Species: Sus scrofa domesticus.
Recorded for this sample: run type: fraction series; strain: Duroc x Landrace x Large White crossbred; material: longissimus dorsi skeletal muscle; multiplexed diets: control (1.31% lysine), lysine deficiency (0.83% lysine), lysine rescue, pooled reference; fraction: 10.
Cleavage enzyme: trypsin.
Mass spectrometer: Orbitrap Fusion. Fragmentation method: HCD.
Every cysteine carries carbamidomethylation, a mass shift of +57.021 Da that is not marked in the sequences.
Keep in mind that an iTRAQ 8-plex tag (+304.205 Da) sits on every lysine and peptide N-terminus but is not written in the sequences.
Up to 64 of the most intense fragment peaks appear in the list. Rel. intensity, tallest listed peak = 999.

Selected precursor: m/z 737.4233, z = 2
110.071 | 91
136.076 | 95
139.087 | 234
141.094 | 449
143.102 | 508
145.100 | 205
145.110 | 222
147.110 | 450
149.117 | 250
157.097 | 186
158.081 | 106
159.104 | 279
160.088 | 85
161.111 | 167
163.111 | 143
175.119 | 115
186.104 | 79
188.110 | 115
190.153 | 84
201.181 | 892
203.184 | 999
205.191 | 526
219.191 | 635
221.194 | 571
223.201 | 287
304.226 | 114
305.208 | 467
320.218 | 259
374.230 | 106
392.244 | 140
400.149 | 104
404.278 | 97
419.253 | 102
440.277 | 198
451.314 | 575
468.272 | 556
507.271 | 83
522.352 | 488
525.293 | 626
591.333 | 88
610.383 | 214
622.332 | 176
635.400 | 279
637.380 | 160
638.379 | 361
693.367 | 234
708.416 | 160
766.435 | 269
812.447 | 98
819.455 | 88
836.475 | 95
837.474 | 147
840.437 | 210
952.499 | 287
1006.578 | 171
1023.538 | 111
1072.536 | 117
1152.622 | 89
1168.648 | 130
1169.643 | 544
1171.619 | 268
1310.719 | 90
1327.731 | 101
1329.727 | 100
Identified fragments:
y1 +K: 451.314
y2 +A: 522.352
y3 +D: 637.380
y4 +A: 708.416
y5 +Q: 836.475
y7 +GI: 1006.578
b1 +Y: 468.272
b2 +G: 525.293
b3 +I: 638.379
b4 +Q: 766.435
b5 +A: 837.474
b6 +D: 952.499
b7 +A: 1023.538
b5-H2O: 819.455
a1: 440.277
a3: 610.383
immonium Y: 136.076
Leading candidate: YGIQADAK 0.99
Mass error: -8.7 ppm
Intensity explained: 28%
Bonds covered: 7 of 7
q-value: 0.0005
Observed mass: 1472.832 Da
Order taken from the database: none